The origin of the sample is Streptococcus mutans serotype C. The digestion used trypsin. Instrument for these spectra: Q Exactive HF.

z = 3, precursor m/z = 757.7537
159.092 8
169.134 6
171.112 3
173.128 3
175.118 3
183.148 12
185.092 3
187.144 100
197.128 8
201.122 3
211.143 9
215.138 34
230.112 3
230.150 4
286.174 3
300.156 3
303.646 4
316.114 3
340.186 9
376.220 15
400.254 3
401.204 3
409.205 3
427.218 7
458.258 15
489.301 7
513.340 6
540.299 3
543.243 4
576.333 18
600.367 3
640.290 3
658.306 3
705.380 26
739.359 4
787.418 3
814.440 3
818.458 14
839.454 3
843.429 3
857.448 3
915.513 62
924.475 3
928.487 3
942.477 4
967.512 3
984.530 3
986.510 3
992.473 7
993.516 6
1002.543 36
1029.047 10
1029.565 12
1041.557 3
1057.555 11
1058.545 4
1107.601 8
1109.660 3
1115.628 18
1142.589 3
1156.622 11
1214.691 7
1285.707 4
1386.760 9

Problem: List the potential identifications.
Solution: TLADEAGVKTAVLSPLESLTQK (secure, 99%)

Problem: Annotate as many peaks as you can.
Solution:
376.22,y3 +TQK
489.30,y4 +L
576.33,y5 +S
705.38,y6 +E
818.46,y7 +L
915.51,y8 +P
458.26,y8²⁺
1002.54,y9 +S
1115.63,y10 +L
1214.69,y11 +V
1386.76,y13 +TA
1029.05,y20²⁺
215.14,b2 +TL
286.17,b3 +A
401.20,b4 +D
658.31,b7 +EAG
986.51,b10 +VKT
1057.56,b11 +A
1156.62,b12 +V
984.53,y9-H2O
197.13,b2-H2O
640.29,b7-H2O
739.36,b8-H2O
839.45,b17-H2O²⁺
187.14,a2
171.11,internal-AV
173.13,internal-LS-CO
183.15,internal-PL-CO
185.09,internal-SP
201.12,internal-LS
211.14,internal-PL
230.11,internal-TQ
230.15,internal-KT
300.16,internal-LAD
316.11,internal-ADE
340.19,internal-PLE
400.25,internal-VKTA
427.22,internal-SPLE
540.30,internal-PLESL

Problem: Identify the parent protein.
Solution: Zinc ABC transporter substrate-binding protein AdcA (IGS65_001820, A0AAX1K462), residues 266 to 287.

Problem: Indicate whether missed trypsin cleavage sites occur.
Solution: Missed cleavage count: 1; located after K9.